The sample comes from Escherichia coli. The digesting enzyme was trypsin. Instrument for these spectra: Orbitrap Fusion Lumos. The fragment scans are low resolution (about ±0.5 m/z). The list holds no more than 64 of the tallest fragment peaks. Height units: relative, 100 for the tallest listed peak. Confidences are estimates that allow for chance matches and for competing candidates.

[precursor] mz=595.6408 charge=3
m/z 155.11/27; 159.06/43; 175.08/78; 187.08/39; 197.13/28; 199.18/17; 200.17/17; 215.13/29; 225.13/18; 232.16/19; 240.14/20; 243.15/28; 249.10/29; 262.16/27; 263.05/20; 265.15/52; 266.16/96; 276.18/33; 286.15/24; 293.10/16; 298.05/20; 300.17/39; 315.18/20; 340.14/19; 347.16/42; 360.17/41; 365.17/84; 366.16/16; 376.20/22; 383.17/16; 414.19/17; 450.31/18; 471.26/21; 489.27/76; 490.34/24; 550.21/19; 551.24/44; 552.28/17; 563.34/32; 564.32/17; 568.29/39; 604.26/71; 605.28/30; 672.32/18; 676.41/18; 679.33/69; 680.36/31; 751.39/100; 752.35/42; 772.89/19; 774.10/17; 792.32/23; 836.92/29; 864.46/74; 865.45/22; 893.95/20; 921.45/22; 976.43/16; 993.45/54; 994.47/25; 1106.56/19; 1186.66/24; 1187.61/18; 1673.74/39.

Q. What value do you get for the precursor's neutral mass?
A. Applying (m/z − 1.00728) × 3 yields 1783.901 Da.

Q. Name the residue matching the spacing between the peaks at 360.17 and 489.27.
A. Taking the difference yields 129.10, in agreement with glutamate (E), residue mass 129.04.

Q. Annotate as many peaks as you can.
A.
mz,ion
159.06,imm(W)
175.08,y1
215.13,y2-NH3
232.16,y2
249.10,b2-NH3
266.16,b2
276.18,b4++
340.14,b5++
347.16,b3-H2O
360.17,y3
365.17,b3
366.16,b3 M+1
376.20,y6++
471.26,y4-H2O
489.27,y4
490.34,y4 M+1
550.21,y13+++
551.24,b4
552.28,b4 M+1
604.26,y5
605.28,y5 M+1
679.33,b5
680.36,b5 M+1
751.39,y6
752.35,y6 M+1
792.32,b6
864.46,y7
865.45,y7 M+1
921.45,b7
976.43,y8-NH3
993.45,y8
994.47,y8 M+1
1106.56,y9

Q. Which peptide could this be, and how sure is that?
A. HQVWQIEIFDEKGR
Match probability: 99%

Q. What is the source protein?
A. 1,4-dihydroxy-2-naphthoyl-CoA hydrolase (menI, P77781), residues 111 to 124.

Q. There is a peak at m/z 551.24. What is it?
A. Ion: b4. m/z: 551.24. Corresponds to the first 4 residues (HQVW), charge 1+.